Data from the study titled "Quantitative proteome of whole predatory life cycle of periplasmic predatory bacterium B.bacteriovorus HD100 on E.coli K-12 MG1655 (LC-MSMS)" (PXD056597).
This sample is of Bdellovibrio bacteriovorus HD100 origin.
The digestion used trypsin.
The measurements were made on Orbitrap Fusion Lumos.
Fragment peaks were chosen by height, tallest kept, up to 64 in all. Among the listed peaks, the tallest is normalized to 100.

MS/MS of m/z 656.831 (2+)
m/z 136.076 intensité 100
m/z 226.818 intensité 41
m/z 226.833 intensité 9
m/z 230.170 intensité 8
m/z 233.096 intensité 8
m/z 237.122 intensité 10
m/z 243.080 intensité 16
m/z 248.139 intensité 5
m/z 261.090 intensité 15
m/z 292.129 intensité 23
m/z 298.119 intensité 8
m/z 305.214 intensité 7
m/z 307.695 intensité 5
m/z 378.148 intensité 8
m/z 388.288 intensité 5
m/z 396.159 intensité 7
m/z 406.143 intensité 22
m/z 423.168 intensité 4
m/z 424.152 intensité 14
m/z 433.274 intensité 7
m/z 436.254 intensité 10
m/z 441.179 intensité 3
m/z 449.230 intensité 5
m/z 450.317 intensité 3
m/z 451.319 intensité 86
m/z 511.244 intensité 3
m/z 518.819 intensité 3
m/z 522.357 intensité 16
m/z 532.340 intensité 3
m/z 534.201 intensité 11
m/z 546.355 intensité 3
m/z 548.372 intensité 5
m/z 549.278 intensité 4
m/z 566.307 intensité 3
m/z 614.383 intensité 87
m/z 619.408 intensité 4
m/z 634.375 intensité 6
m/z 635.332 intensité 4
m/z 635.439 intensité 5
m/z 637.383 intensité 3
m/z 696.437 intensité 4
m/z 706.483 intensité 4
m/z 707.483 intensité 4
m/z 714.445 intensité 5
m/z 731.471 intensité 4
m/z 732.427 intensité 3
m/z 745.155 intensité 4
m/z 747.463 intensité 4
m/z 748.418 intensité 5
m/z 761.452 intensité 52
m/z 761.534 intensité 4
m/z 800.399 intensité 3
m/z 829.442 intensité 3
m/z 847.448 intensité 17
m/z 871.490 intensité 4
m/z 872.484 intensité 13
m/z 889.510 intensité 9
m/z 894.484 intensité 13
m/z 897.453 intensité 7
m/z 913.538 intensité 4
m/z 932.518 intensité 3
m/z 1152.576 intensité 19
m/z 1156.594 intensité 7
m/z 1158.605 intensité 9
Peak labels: {"451.319": "y1 +K(tmtpro)", "614.383": "y2 +Y", "761.452": "y3 +F", "889.510": "y4 +Q", "261.090": "b2 +(ac)-MS", "424.152": "b3 +Y", "872.484": "y4-NH3", "243.080": "b2-H2O", "406.143": "b3-H2O", "534.201": "b4-H2O", "233.096": "a2", "396.159": "a3", "292.129": "YQ internal", "136.076": "imm. Y", "305.214": "cleaved tag"}
Likeliest peptide: (ac)-MSYQFYK(tmtpro)
Reliability: confident
Also possible: nothing close
Elemental formula: C56[13C]7H90N10[15N]2O16S
Calculated mass: 1311.6494 Da
Intensity explained: 59%
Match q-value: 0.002
Neutral mass: 1311.647 Da